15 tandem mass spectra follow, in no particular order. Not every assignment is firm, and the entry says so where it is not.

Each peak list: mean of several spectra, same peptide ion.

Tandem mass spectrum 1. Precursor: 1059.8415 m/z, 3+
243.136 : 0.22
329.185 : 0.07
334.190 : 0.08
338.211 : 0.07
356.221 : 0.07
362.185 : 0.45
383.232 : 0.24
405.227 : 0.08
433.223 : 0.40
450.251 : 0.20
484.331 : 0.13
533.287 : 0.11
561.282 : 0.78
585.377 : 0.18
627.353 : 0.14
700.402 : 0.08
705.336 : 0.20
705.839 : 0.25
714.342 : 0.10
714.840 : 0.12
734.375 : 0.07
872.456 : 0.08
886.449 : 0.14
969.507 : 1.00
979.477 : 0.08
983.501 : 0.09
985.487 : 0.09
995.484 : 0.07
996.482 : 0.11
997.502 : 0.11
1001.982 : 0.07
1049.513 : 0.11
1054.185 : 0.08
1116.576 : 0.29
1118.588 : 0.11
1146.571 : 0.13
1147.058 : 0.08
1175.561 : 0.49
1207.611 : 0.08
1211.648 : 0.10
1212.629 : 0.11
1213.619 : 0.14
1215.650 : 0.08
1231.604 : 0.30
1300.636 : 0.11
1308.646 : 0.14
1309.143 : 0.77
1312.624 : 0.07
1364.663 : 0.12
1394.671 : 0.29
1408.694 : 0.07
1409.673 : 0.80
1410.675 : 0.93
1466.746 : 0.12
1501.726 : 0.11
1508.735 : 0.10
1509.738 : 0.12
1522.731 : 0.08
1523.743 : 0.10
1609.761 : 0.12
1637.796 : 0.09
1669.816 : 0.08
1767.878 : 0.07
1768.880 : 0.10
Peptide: Q[-17.0265]IHAQPEVYYN[+0.9840]TLQVPHPSEQMWLER (0.90)
Share of listed intensity explained: 62%
Marked peaks: y5 734.38; y9 1175.56; y10 1312.62; y11 1409.67; y11^2 705.34; y12 1508.74; y16^2 983.50; y18^2 1146.57; y21^2 1309.14; y23^2 1408.69; b3 362.19; b4 433.22; b5 561.28; b8 886.45; b9 1049.51; b12^2 714.84; b14 1669.82; b15 1768.88; b17^2 1001.98; y21-17^2 1300.64; y22-17^2 1364.66; b12-18 1410.68; b12-18^2 705.84; b13-18 1523.74; b21-18^2 1213.62; a3 334.19; a4 405.23; a5 533.29; parent-17^3 1054.19; int. LE 243.14; int. IHAQ 450.25; y18^2 M+1 1147.06; y12 M+1 1509.74

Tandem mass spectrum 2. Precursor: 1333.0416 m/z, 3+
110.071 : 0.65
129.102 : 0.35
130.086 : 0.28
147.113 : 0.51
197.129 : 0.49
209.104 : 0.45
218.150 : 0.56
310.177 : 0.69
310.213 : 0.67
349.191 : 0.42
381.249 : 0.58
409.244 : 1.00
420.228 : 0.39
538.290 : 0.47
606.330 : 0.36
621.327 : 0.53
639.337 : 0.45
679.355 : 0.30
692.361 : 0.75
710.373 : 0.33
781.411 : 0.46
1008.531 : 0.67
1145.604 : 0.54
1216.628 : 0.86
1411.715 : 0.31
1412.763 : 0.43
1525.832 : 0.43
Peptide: Q[-17.0265]VVVETAANLHAPVIIAGTPGTFTHAGTEN[+0.9840]LLALVSAMAK (0.90)
Share of listed intensity explained: 96%
Marked peaks: y1 147.11; y2 218.15; y3 349.19; y4 420.23; y6 606.33; b3 310.18; b4 409.24; b5 538.29; b6 639.34; b7 710.37; b8 781.41; b10 1008.53; b11 1145.60; b12 1216.63; b14 1412.76; b15 1525.83; y1-18 129.10; y1-17 130.09; b6-18 621.33; b7-18 692.36; a4 381.25; int. PV 197.13; int. HA 209.10; int. PVI 310.21; imm. H 110.07

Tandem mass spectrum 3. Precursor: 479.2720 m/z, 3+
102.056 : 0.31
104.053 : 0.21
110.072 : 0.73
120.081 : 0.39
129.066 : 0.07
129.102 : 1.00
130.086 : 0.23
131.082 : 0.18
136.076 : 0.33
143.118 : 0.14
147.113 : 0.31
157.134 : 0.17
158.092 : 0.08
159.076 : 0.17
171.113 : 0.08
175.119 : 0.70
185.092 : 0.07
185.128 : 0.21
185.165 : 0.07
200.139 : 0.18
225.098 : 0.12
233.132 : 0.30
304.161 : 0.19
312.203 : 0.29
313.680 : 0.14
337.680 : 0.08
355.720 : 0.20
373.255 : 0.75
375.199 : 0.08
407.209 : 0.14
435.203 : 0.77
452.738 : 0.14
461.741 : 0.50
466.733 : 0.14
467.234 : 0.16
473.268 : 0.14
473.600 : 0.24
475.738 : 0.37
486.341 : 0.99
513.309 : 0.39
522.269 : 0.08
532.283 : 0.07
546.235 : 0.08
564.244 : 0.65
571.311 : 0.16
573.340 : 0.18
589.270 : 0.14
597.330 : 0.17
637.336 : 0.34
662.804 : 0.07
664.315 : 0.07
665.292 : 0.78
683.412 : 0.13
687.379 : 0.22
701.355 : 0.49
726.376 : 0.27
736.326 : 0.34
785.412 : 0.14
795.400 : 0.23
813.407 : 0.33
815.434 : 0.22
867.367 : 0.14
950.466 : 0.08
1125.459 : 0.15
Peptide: PTRLEESHIVVR (0.99)
Share of listed intensity explained: 38%
Marked peaks: y1 175.12; y3 373.26; y4 486.34; y5^2 312.20; y6^2 355.72; b5 597.33; b6 726.38; b7 813.41; b7^2 407.21; b8 950.47; b8^2 475.74; b9^2 532.28; y1-17 158.09; b7-18 795.40; b8-18^2 466.73; a2 171.11; a7 785.41; parent-18^3 473.27; parent-17^3 473.60; imm. E 102.06; imm. H 110.07; b8-18^2 M+1 467.23

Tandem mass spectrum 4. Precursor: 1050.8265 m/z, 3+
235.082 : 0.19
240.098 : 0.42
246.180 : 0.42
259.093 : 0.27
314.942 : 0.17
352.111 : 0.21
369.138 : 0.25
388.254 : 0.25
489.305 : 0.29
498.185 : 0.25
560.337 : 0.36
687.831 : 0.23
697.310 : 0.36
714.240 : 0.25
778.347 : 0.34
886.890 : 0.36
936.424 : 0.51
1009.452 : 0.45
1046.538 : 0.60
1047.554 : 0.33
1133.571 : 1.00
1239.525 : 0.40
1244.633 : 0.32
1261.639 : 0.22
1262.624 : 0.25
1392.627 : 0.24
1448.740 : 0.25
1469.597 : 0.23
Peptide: Q[-17.0265]QEEPEHFRLDYFSVQSGSN[+0.9840]DIATAAVK (0.80); Q[-17.0265]QEEPEHFRLDYFSVQ[+0.9840]SGSNDIATAAVK (0.10)
Too few site-determining ions to place the modification firmly.
Marked peaks, taking the likeliest candidate: y2 246.18; y4 388.25; y5 489.31; y6 560.34; y11 1047.55; y13 1262.62; y15 1448.74; b2 240.10; b3 369.14; b4 498.19; b11 1392.63; b12^2 778.35; b21^2 1239.53; y13-18 1244.63; b3-17 352.11; b14-17^2 886.89; b15-17^2 936.42; int. EE 259.09

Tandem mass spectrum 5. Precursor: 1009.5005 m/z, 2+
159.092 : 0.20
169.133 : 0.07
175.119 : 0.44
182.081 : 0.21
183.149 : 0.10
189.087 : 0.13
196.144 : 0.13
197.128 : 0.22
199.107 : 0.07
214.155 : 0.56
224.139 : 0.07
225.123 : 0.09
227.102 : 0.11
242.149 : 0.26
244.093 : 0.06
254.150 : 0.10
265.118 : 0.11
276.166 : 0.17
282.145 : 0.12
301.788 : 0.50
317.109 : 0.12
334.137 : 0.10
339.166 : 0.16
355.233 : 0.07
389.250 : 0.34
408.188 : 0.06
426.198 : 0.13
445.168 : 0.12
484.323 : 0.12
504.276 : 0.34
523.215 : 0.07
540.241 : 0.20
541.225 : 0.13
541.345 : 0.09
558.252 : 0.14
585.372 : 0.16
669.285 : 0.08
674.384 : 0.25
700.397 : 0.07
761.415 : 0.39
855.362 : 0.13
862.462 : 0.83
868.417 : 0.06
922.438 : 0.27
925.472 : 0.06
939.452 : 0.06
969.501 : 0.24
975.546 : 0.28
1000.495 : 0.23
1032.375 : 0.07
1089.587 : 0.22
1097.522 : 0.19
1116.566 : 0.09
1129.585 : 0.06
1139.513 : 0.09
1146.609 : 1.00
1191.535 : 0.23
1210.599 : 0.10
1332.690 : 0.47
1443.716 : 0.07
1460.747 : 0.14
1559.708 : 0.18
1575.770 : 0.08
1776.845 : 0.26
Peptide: QIGGSDQWGNITSGIDLTR (0.99)
Share of listed intensity explained: 67%
Marked peaks: y1 175.12; y2 276.17; y3 389.25; y4 504.28; y6 674.38; y7 761.42; y8 862.46; y9 975.55; y10 1089.59; y11 1146.61; y12 1332.69; y13 1460.75; y14 1575.77; y17 1776.85; b2 242.15; b6 558.25; y11-17 1129.59; y13-17 1443.72; b2-18 224.14; b2-17 225.12; b3-17 282.15; b4-17 339.17; b5-17 426.20; b6-18 540.24; b6-17 541.23; b7-17 669.29; b8-17 855.36; b11-17 1139.51; a2 214.16; parent-18^2 1000.50; int. TS 189.09; int. DQ 244.09; int. GGSD 317.11; imm. W 159.09

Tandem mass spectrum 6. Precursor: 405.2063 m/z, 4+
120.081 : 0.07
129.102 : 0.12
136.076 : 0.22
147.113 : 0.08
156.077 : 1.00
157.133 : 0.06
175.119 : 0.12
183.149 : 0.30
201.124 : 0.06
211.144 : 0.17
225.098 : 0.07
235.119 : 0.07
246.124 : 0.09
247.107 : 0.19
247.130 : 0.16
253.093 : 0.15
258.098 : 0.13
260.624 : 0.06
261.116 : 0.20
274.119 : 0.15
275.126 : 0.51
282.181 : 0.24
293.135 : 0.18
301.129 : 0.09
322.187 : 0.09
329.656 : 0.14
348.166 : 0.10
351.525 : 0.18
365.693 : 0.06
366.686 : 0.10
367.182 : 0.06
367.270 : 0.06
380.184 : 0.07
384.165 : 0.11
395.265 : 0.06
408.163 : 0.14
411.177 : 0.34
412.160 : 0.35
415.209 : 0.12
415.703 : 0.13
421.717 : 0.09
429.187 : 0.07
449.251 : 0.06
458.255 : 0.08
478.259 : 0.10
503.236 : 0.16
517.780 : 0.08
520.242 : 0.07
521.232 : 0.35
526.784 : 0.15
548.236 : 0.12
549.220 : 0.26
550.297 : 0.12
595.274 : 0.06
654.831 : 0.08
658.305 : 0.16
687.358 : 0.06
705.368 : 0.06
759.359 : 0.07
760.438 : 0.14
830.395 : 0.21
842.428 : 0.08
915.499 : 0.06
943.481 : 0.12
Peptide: QYHHPLAIHLDHH (0.99)
Share of listed intensity explained: 69%
Marked peaks: y1 156.08; y2 293.14; y3 408.16; y5 658.31; y5^2 329.66; y7 842.43; y7^2 421.72; y8^2 478.26; y9^2 526.78; y9^3 351.53; b3 429.19; y2-18 275.13; y4-18 503.24; y9-18^2 517.78; b2-18 274.12; b3-18 411.18; b3-17 412.16; b4-18 548.24; b4-17 549.22; b6-17 759.36; b6-17^2 380.18; b7-17 830.40; b7-18^2 415.21; b7-17^2 415.70; b8-17 943.48; b11-17^2 654.83; int. PL-28 183.15; int. PL 211.14; int. DH-28 225.10; int. HP 235.12; int. DH 253.09; int. PLA 282.18; int. YH 301.13; int. AIH 322.19; int. PLAI 395.27; imm. Y 136.08

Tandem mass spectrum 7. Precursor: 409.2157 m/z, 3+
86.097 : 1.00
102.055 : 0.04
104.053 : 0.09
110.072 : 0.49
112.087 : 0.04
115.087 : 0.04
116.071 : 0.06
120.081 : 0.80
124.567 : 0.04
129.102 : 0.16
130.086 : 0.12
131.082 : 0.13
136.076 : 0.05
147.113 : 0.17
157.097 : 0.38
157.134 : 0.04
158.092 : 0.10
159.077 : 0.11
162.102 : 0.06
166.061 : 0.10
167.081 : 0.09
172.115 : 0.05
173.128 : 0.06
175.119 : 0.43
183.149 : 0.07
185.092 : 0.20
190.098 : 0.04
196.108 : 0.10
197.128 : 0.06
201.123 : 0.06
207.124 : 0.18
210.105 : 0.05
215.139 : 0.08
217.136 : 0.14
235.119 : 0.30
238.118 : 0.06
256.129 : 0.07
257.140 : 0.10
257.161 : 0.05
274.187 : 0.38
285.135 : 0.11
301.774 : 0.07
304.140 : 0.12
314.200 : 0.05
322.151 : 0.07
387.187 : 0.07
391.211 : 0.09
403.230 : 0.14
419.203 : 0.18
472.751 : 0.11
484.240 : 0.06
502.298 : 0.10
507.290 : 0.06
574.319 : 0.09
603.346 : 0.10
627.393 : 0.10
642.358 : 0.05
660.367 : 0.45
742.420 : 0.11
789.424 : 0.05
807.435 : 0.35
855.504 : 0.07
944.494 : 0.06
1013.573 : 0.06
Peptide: PSPHFGTVEVR (0.99)
Share of listed intensity explained: 65%
Marked peaks: y1 175.12; y2 274.19; y3 403.23; y4 502.30; y5 603.35; y6 660.37; y7 807.44; y8 944.49; y8^2 472.75; b2 185.09; b4 419.20; b4^2 210.11; y1-17 158.09; y2-17 257.16; y6-18 642.36; y7-18 789.42; b2-18 167.08; a2 157.10; a4 391.21; int. GT-28 131.08; int. GT 159.08; int. TV-28 173.13; int. TV 201.12; int. PH-28 207.12; int. PH 235.12; int. HF-28 257.14; int. HF 285.14; int. SPH-18 304.14; int. SPH 322.15; int. GTVE 387.19; imm. E 102.06; imm. H 110.07; imm. R-17 112.09; imm. F 120.08

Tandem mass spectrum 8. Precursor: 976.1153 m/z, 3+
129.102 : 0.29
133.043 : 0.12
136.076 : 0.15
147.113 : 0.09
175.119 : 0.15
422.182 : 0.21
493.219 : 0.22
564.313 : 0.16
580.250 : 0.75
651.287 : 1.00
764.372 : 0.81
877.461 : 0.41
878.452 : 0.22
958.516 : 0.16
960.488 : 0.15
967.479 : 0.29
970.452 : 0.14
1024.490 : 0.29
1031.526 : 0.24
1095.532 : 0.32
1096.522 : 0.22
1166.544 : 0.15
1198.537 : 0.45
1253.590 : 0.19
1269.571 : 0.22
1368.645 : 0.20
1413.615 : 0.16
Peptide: QQKPVWALC[+57.0215]N[+0.9840]DTAC[+57.0215]SAAM[+15.9949]LLASAC[+57.0215]SR (0.90)
Share of listed intensity explained: 74%
Marked peaks: y1 175.12; y3 422.18; y4 493.22; y5 580.25; y6 651.29; y7 764.37; y8 877.46; y9 1024.49; y10 1095.53; y12 1253.59; y13 1413.62; y9-64 960.49; y10-64 1031.53; b5-17 564.31; parent-17^3 970.45; imm. C(cam) 133.04; y8 M+1 878.45; y10 M+1 1096.52

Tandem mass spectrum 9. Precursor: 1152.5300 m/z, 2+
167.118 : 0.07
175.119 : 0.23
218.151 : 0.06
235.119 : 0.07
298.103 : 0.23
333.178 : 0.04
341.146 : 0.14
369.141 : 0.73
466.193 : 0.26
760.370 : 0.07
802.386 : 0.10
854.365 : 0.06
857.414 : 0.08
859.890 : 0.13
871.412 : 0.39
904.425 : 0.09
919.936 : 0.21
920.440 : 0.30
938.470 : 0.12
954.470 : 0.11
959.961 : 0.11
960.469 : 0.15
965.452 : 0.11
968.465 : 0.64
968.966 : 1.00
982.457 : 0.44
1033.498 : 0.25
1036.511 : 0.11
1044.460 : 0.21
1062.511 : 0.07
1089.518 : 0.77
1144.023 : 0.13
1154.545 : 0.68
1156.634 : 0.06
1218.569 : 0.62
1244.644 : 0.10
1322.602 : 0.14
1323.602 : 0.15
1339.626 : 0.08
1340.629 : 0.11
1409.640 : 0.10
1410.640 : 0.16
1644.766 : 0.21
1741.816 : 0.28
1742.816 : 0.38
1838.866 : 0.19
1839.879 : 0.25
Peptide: Q[-17.0265]DAAPPPPHAIEDGYRGTDDAK (0.90)
Share of listed intensity explained: 63%
Marked peaks: y2 218.15; y3 333.18; y9 982.46; y12 1339.63; y13 1410.64; y15 1644.77; y16 1741.82; y16^2 871.41; y17 1838.87; y17^2 919.94; y18^2 968.47; b3 298.10; b4 369.14; b5 466.19; b10 965.45; b13 1322.60; y18-17^2 959.96; a4 341.15; parent-17^2 1144.02; int. PH 235.12; y17^2 M+1 920.44; y18-17^2 M+1 960.47; y18^2 M+1 968.97; b13 M+1 1323.60; y12 M+1 1340.63; y16 M+1 1742.82; y17 M+1 1839.88

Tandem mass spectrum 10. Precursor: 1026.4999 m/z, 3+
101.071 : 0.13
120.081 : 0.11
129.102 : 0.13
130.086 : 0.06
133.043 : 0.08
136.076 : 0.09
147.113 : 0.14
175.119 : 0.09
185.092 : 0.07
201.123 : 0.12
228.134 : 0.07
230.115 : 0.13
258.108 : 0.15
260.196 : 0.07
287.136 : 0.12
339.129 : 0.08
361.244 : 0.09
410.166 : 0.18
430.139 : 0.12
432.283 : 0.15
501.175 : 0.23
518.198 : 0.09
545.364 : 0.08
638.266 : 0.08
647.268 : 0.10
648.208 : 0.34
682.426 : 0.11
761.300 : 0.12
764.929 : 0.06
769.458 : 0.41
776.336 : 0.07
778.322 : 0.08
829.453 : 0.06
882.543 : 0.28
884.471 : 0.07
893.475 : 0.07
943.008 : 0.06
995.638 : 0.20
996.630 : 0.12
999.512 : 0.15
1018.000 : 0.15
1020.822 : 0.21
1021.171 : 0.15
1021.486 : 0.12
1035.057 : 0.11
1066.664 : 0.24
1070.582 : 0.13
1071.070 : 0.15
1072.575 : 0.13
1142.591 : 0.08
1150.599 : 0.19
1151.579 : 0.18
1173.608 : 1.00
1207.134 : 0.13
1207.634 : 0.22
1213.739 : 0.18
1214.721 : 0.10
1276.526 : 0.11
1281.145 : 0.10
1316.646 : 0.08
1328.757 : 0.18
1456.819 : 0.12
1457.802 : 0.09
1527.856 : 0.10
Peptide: QTGC[+57.0215]AM[+15.9949]LC[+57.0215]AANVQEAQDFALISHIATLK (0.99)
Share of listed intensity explained: 66%
Marked peaks: y1 147.11; y2 260.20; y3 361.24; y4 432.28; y5 545.36; y6 682.43; y7 769.46; y8 882.54; y9 995.64; y10 1066.66; y11 1213.74; y12 1328.76; y13 1456.82; y14 1527.86; y19^2 1035.06; y20^2 1070.58; y21^2 1150.60; y22^2 1207.13; b2 230.12; b3 287.14; b5 518.20; b7 778.32; y1-18 129.10; y1-17 130.09; y16-17^2 884.47; b4-17 430.14; b5-17 501.18; b6-17 648.21; b7-17 761.30; b12-17 1276.53; a1 101.07; parent-17^3 1020.82; int. IS 201.12; int. VQ 228.13; int. QE 258.11; imm. F 120.08; imm. C(cam) 133.04; y9 M+1 996.63; parent-17^3 M+1 1021.17; y20^2 M+1 1071.07; y22^2 M+1 1207.63; y13 M+1 1457.80

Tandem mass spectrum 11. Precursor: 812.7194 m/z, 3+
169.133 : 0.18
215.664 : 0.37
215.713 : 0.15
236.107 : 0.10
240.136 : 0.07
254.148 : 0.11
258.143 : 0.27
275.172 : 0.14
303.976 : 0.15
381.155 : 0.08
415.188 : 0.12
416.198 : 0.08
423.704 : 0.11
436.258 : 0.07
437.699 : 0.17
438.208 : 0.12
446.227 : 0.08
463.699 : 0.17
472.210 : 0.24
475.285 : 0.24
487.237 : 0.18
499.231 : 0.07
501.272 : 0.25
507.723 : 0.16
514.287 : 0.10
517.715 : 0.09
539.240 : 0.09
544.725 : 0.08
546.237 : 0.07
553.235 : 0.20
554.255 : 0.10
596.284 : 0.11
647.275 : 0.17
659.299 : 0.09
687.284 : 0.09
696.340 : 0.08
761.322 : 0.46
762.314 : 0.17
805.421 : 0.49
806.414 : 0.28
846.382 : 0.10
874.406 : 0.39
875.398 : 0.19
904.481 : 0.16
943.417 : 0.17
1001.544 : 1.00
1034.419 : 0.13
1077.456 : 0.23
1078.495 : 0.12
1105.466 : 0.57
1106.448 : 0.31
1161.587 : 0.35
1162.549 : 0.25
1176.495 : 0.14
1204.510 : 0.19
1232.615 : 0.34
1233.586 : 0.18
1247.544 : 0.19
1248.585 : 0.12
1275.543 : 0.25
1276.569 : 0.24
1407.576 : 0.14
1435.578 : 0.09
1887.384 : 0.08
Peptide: RC[+57.0215]VAC[+57.0215]NLC[+57.0215]AVAC[+57.0215]PVGC[+57.0215]ISLQK (0.99)
Share of listed intensity explained: 61%
Marked peaks: y2 275.17; y4 475.29; y7 805.42; y8 904.48; y9 1001.54; y9^2 501.27; y10 1161.59; y11 1232.62; b3 416.20; b4 487.24; b5 647.28; b6 761.32; b6^2 381.16; b7 874.41; b7^2 437.70; b8 1034.42; b8^2 517.72; b9 1105.47; b9^2 553.24; b10 1204.51; b11 1275.54; b12 1435.58; y2-17 258.14; b9-17^2 544.73; a9 1077.46; int. PVG 254.15; b7^2 M+1 438.21; b6 M+1 762.31; y7 M+1 806.41; b7 M+1 875.40

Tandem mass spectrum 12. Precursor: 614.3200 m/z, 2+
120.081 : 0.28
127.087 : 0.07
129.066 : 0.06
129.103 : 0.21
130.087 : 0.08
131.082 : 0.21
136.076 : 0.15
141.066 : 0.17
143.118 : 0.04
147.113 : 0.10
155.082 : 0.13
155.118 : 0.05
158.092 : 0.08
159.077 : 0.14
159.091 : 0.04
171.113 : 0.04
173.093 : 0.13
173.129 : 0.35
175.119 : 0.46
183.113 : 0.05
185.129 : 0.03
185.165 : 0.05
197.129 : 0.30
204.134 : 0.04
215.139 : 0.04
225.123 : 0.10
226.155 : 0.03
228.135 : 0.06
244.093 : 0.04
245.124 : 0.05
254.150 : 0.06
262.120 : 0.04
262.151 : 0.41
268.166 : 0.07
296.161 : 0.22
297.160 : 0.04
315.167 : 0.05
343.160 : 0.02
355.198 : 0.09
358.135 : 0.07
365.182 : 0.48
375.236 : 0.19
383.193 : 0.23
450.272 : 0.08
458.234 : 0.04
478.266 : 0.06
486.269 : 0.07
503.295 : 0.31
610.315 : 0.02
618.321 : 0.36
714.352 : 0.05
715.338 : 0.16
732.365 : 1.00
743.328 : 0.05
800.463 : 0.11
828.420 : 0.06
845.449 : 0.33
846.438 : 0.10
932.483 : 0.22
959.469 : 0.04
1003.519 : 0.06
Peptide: Q[-17.0265]IASLNDQISR (0.99)
Share of listed intensity explained: 72%
Marked peaks: y1 175.12; y2 262.15; y3 375.24; y4 503.30; y5 618.32; y6 732.37; y7 845.45; y8 932.48; y9 1003.52; b2 225.12; b3 296.16; b4 383.19; b6 610.32; y1-17 158.09; y2-17 245.12; y4-17 486.27; y6-18 714.35; y6-17 715.34; y7-17 828.42; y8-17^2 458.23; b4-18 365.18; b5-18 478.27; a2 197.13; a3 268.17; a4 355.20; int. AS-28 131.08; int. AS-18 141.07; int. AS 159.08; int. IA 185.13; int. LN 228.14; int. DQ 244.09; int. SLN-18 297.16; int. SLN 315.17; int. LND 343.16; int. NDQ 358.14

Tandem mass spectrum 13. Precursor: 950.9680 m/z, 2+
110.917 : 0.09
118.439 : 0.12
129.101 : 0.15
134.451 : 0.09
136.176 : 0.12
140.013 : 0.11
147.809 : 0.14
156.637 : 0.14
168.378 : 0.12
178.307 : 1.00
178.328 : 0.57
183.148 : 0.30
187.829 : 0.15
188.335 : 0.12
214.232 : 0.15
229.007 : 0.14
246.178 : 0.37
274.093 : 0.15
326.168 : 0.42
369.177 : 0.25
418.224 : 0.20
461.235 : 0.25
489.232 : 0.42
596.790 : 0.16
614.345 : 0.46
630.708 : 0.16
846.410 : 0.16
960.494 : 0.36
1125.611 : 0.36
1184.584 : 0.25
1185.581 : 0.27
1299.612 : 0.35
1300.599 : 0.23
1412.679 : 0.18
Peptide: PIDYLN[+0.9840]SHGTSTPVGDVK (0.90)
Share of listed intensity explained: 52%
Marked peaks: y2 246.18; y4 418.22; y6 614.35; y10 960.49; y12 1184.58; y13 1299.61; y14 1412.68; b3 326.17; b4 489.23; y1-18 129.10; a2 183.15; a4 461.24; int. PVGD 369.18; y12 M+1 1185.58; y13 M+1 1300.60

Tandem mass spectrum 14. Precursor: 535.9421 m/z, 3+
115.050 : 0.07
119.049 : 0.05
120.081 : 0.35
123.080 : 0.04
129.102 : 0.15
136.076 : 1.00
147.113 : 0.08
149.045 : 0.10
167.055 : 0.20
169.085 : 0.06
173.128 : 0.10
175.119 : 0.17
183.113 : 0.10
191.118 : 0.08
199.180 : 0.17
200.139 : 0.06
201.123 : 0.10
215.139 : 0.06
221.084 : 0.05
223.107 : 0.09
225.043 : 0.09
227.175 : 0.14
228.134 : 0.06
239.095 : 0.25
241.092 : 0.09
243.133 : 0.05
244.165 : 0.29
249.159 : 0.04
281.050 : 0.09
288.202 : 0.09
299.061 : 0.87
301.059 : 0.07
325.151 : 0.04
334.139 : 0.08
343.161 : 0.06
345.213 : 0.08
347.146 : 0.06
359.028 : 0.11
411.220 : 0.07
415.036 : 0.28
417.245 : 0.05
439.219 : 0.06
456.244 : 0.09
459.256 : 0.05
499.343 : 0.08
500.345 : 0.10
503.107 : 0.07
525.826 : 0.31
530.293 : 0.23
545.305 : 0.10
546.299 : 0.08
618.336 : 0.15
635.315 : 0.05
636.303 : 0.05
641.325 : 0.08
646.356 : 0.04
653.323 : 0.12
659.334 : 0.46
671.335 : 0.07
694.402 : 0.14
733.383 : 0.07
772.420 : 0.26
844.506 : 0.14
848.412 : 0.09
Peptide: QVDLQSYLEANTPK (0.99)
Share of listed intensity explained: 36%
Marked peaks: y1 147.11; y2 244.17; y3 345.21; y4 459.26; y5 530.29; y6 659.33; y7 772.42; b2 228.13; b3 343.16; b4 456.24; b6 671.34; y1-18 129.10; y6-18 641.33; b3-18 325.15; b4-17 439.22; b6-18 653.32; a2 200.14; imm. Y 136.08

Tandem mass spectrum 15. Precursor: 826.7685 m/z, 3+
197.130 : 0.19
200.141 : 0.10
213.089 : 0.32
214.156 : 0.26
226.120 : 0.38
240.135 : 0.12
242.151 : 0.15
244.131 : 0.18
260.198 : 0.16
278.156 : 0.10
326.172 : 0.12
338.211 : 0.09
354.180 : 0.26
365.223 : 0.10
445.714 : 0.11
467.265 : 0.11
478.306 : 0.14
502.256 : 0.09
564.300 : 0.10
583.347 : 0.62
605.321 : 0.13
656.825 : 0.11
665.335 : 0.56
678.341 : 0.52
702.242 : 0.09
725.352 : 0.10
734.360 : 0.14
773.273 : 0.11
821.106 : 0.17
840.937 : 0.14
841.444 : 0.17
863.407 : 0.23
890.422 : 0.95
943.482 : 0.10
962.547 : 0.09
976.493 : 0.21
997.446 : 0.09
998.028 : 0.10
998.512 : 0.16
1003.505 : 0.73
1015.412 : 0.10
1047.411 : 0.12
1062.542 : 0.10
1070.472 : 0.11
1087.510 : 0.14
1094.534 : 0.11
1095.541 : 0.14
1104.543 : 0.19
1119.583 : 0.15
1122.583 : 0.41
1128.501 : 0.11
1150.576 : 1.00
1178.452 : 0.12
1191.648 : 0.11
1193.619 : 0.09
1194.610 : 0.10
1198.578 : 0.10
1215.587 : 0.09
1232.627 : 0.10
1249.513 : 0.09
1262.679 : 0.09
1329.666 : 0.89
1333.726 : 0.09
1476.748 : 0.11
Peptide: QLIESNIAEFAATQVTKQDIMK (0.90)
Share of listed intensity explained: 14%
Marked peaks: y2 278.16; y8 962.55; y10 1191.65; y11 1262.68; y12 1333.73; y15^2 840.94; y18^2 998.03; y19^2 1062.54; b2 242.15; b9 998.51; b3-17 338.21; a2 214.16; parent-17^3 821.11; y15^2 M+1 841.44

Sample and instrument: The origin of the sample is Escherichia coli. The experiment used HCD for fragmentation.